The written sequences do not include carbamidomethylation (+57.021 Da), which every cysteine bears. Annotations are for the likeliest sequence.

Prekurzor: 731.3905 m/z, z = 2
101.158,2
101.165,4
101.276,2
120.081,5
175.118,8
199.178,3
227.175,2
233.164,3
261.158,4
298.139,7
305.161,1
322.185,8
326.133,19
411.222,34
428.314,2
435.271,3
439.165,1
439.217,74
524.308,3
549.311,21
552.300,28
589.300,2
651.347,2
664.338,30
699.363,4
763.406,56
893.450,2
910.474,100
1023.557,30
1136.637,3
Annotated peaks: 175.118 y1+ +R; 322.185 y2+ +F; 435.271 y3+ +I; 549.311 y4+ +N; 664.338 y5+ +D; 763.406 y6+ +V; 910.474 y7+ +F; 1023.557 y8+ +L; 1136.637 y9+ +L; 326.133 b3+ +[Gln->pyro-Glu]-QDV; 439.217 b4+ +L; 552.300 b5+ +L; 699.363 b6+ +F; 305.161 y2-NH3+; 893.450 y7-NH3+; 298.139 a3+; 411.222 a4+; 524.308 a5+; 199.178 int. LL-CO; 227.175 int. LL; 233.164 int. LF-CO; 261.158 int. LF; 120.081 Imm-F
Rank 1: [Gln->pyro-Glu]-QDVLLFVDNIFR 99%
Mods: cyclisation to pyroglutamate on the N-terminus
Intensity explained: 97%
Bonds covered: 9 of 11
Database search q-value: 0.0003
Measured neutral mass: 1460.766 Da
Order not shown by the fragments: Q1-V3

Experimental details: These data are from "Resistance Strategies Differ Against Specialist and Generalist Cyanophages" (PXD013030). Recorded for this sample: organism: Synechococcus; treatment: cyanophage infection. Digestion was done with trypsin. Acquisition: HCD on Q Exactive.